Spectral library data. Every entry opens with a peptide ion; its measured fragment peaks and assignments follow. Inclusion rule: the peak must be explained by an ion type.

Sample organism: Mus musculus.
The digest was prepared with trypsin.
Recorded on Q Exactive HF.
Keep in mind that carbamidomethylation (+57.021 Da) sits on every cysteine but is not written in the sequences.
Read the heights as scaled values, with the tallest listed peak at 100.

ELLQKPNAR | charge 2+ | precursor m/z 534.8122
  86.097	100 imm(L/I)
  101.071	21 imm(Q)
  175.119	38 y1
  215.138	43 a2
  243.136	25 b2
  457.254	50 y4
  585.348	21 y5
  713.411	14 y6
Confidence: very high, 99%